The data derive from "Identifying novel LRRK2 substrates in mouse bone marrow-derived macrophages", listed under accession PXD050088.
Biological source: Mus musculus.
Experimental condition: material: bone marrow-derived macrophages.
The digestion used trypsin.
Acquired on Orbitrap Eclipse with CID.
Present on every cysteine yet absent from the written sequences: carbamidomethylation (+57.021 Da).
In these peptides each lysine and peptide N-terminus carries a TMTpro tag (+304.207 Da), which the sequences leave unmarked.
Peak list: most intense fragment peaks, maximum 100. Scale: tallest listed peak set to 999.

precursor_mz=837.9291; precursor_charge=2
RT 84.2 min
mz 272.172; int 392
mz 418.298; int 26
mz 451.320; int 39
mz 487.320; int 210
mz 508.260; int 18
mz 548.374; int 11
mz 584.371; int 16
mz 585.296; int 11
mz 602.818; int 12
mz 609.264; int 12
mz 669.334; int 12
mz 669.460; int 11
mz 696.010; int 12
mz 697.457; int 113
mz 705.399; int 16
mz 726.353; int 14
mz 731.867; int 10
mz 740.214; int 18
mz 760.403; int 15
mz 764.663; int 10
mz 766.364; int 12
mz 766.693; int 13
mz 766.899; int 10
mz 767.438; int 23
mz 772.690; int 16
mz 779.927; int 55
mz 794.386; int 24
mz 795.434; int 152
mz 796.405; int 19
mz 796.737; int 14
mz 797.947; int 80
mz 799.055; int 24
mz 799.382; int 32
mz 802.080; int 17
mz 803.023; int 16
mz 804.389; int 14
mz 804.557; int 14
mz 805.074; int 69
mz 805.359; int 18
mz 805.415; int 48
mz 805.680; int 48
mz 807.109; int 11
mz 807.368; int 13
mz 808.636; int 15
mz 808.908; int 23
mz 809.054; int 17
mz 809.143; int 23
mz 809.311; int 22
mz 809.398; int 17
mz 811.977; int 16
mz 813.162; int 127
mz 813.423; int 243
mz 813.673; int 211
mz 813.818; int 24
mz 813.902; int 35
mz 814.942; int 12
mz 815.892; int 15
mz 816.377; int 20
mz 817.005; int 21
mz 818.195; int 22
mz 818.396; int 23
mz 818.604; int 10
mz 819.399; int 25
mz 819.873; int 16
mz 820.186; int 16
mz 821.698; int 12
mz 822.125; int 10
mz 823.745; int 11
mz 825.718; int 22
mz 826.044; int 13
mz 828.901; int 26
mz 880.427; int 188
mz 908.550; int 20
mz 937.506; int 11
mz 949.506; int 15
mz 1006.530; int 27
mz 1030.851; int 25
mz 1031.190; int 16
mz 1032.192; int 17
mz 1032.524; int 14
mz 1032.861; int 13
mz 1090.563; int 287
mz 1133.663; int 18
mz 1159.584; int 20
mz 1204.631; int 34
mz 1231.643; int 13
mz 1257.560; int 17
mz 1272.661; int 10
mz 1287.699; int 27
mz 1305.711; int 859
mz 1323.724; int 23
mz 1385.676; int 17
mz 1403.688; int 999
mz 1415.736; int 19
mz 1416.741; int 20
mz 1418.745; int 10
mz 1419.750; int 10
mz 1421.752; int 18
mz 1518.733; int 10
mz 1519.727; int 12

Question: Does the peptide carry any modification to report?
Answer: Yes, it is modified: phosphorylation on S2.

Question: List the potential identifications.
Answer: LS[+79.9663]PLPGGPGAGDPR
ID confidence: very strong, 99%

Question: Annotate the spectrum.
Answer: 272.172 [y2] | 418.298 [b1] | 487.320 [b2-H3PO4] | 584.371 [b3-H3PO4] | 585.296 [b2] | 669.334 [y7] | 697.457 [b4-H3PO4] | 726.353 [y8] | 767.438 [a4] | 795.434 [b4] | 880.427 [y10] | 908.550 [b7-H3PO4] | 949.506 [b6] | 1006.530 [b7] | 1090.563 [y12] | 1133.663 [b10-H3PO4] | 1159.584 [y13-H3PO4] | 1231.643 [b10] | 1257.560 [y13] | 1305.711 [b12-H3PO4] | 1385.676 [b12-H2O] | 1403.688 [b12]

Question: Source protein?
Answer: NGFI-A-binding protein 2 (Nab2, Q61127), residues 170 to 183.

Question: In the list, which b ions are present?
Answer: b1, b2, b4, b6, b7, b10 and b12.

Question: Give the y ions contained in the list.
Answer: y2, y7, y8, y10, y12 and y13.

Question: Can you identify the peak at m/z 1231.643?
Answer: It is b10 at m/z 1231.643: the first 10 residues (LSPLPGGPGA), charge 1+.